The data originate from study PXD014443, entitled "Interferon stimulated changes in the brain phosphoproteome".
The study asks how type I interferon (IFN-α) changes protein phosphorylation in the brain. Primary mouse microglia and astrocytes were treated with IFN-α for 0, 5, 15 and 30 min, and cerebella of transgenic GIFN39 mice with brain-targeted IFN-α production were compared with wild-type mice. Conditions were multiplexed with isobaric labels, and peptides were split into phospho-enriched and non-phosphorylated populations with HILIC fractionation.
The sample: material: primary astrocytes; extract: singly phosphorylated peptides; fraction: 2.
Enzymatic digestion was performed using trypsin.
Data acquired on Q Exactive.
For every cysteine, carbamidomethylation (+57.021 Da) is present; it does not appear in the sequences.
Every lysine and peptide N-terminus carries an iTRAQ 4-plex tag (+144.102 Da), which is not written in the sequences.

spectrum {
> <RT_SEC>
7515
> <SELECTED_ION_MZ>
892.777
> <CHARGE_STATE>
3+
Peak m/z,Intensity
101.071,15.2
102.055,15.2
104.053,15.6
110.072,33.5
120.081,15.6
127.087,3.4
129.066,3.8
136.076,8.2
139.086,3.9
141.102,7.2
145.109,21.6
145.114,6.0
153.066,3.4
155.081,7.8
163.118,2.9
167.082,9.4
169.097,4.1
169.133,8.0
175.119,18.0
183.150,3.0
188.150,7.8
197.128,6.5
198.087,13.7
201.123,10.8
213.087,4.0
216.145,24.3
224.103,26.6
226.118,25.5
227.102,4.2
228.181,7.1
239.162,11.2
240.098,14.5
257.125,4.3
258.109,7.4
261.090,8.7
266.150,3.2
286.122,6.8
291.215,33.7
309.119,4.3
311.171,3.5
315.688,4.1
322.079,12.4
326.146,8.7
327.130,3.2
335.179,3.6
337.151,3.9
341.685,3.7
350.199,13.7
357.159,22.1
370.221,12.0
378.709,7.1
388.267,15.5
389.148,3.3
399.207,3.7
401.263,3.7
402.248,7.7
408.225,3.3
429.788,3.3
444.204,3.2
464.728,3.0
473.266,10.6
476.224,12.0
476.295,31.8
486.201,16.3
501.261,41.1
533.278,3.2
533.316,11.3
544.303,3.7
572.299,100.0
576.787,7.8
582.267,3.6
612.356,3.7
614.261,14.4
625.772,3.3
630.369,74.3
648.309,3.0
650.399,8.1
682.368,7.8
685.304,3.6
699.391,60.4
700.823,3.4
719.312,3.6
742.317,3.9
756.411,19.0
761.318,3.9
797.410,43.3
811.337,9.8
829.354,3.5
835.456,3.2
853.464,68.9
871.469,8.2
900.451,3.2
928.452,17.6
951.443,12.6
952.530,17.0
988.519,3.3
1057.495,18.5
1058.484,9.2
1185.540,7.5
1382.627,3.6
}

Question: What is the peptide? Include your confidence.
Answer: {"APGMAPQMEQQSLLVPGS[+79.9663]PGGQK": "99%"}

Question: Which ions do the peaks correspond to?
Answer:
291.22	y1
476.30	y3
533.32	y4
630.37	y5
315.69	y5(2+)
951.44	y8
476.22	y8(2+)
216.15	b1
370.22	b3
501.26	b4
572.30	b5
797.41	b7
928.45	b8
1057.50	b9
401.26	y2-18
402.25	y2-17
699.39	y6-98
350.20	y6-98(2+)
756.41	y7-98
378.71	y7-98(2+)
853.46	y8-98
952.53	y9-98
1382.63	b12-18
188.15	a1
473.27	a4
544.30	a5
900.45	a8
127.09	int. PG-28
141.10	int. AP-28
155.08	int. PG
169.10	int. AP
169.13	int. VP-28
197.13	int. VP
201.12	int. SL
226.12	int. PQ
240.10	int. EQ-18
257.13	int. QQ
258.11	int. EQ
261.09	int. ME
286.12	int. PGM
322.08	int. PGS[+79.9663]
357.16	int. PQM
389.15	int. QME
486.20	int. PQME
582.27	int. PGMAPQ
614.26	int. PQMEQ
742.32	int. PQMEQQ
101.07	imm Q
102.06	imm E
104.05	imm M
145.11	tag ion

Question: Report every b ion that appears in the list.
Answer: b1, b3, b4, b5, b7, b8 and b9.